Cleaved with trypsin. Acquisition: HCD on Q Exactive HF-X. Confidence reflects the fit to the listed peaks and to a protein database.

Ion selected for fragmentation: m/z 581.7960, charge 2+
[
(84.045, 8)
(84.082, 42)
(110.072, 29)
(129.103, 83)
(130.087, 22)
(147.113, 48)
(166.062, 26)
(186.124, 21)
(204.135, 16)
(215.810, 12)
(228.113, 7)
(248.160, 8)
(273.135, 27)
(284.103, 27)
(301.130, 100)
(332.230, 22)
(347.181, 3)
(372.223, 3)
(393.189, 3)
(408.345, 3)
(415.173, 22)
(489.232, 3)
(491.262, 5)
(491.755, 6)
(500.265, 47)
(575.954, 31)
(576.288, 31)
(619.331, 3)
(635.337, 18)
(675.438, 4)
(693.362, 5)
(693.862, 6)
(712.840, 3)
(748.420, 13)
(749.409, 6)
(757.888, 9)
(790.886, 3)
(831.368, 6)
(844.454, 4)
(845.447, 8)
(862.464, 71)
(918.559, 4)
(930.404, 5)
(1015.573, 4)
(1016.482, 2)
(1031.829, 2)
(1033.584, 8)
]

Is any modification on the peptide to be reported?
None.

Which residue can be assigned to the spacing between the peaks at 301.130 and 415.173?
Gap 114.043: asparagine (N), residue mass 114.043.

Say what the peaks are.
147.113 → y1 +K
332.230 → y3 +GK
635.337 → y6 +STD
748.420 → y7 +L
862.464 → y8 +N
500.265 → y9 2+ +H
301.130 → b2 +YH
415.173 → b3 +N
831.368 → b7
1016.482 → b9 +GK
129.103 → y1-H2O
130.087 → y1-NH3
844.454 → y8-H2O
491.262 → y9-H2O 2+
491.755 → y9-NH3 2+
273.135 → a2
186.124 → int(GK)
84.082 → imm K-NH3
110.072 → imm H

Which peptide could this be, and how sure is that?
YHNLSTDGKK [99%]

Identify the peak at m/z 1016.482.
At m/z 1016.482: b9, corresponding to the first 9 residues (YHNLSTDGK), charge 1+.

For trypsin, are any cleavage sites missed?
1 left uncut: after K9.

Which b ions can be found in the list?
b2, b3, b7 and b9.

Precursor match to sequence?
Error in ppm: -0.3 (calculated m/z 581.7962).